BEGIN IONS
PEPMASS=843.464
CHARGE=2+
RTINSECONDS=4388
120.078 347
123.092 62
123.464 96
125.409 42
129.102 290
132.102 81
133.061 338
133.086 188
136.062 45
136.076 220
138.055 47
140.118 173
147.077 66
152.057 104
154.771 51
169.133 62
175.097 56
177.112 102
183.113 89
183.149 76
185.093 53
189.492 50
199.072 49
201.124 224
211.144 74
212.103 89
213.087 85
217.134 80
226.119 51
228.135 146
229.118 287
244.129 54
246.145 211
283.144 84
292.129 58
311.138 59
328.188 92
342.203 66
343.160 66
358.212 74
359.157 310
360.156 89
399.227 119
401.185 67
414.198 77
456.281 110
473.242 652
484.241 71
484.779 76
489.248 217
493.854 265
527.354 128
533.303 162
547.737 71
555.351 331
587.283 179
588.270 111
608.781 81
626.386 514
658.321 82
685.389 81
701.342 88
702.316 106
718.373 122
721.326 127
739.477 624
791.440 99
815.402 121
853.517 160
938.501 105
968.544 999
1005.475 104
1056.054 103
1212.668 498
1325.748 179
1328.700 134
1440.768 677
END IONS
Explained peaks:
133.061	y1
246.145	y2
718.373	y6
456.281	b4
555.351	b5
626.386	b6
739.477	b7
853.517	b8
968.544	b9
484.779	b9++
533.303	b10++
1212.668	b11
1325.748	b12
1440.768	b13
228.135	y2-H2O
229.118	y2-NH3
343.160	y3-H2O
701.342	y6-NH3
815.402	y7-H2O
211.144	b2-NH3
527.354	a5
185.093	DP-CO internal
213.087	DP internal
328.188	VDI internal
342.203	IDL internal
358.212	PFI internal
360.156	DPF internal
399.227	DIVA internal
414.198	AIND internal
473.242	DPFI internal
120.078	immonium F
First choice: KVDIVAINDPFIDLN 0.99
Calculated mass: 1684.9036 Da | Protein: Glyceraldehyde-3-phosphate dehydrogenase (GAPDH, P04406) | Residues: 27-41 | Taxon: Homo sapiens

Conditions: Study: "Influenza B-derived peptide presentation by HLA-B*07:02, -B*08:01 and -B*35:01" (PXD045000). The sample was taken from Homo sapiens. Conditions of this sample: strain: C1R.B*35:01; material: B-lymphoblastoid cells; genotype: transfected with HLA-B*35:01; treatment: uninfected; extract: HLA class I peptides immunopurified with W6/32 antibody; fraction: pool 9. Undigested sample; no protease applied. Instrument = Q Exactive.